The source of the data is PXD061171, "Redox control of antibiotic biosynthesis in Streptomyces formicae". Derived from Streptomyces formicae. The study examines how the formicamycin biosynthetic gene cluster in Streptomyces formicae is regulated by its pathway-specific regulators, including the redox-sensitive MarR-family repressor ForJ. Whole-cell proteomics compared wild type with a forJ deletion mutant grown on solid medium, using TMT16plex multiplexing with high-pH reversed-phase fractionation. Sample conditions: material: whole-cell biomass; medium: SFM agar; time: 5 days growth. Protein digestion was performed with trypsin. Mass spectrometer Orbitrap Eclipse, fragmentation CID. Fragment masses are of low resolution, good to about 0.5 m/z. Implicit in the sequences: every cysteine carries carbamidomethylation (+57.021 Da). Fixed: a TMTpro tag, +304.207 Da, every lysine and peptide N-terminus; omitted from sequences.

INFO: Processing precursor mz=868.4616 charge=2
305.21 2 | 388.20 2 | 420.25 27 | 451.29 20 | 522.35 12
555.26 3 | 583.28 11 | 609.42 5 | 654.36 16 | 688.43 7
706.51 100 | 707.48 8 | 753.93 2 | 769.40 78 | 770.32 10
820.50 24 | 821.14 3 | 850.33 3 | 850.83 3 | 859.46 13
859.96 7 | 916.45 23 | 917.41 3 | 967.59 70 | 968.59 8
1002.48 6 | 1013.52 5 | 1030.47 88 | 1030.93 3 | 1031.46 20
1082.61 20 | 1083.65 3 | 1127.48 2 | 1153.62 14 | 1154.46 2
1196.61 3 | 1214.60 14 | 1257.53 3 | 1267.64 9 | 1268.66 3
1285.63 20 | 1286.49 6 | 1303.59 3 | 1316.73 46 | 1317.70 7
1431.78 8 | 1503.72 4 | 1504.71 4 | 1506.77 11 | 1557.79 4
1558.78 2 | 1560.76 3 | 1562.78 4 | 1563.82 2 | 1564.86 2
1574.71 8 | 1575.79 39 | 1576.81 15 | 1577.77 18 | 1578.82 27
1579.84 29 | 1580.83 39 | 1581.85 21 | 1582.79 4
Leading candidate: DYADFNPSAK (99%)
Precursor error: +0.7 ppm
Bonds covered: 9 of 9
Protein: Putative oxidoreductase (KY5_3731c, A0A291QAM4)
Location: 106-115
Protein's organism: Streptomyces formicae
Order not fixed by the main ion series: none
Peak labels:
mz,ion
420.25,b1
451.29,y1
522.35,y2
555.26,a2
583.28,b2
609.42,y3
654.36,b3
688.43,y4-H2O
706.51,y4
707.48,y4 13C
769.40,b4
770.32,b4 13C
820.50,y5
859.46,parent-H2O++
916.45,b5
917.41,b5 13C
967.59,y6
968.59,y6 13C
1002.48,a6
1013.52,b6-NH3
1030.47,b6
1082.61,y7
1083.65,y7 13C
1127.48,b7
1153.62,y8
1154.46,y8 13C
1196.61,b8-H2O
1214.60,b8
1257.53,a9
1267.64,b9-H2O
1285.63,b9
1286.49,b9 13C
1316.73,y9
1317.70,y9 13C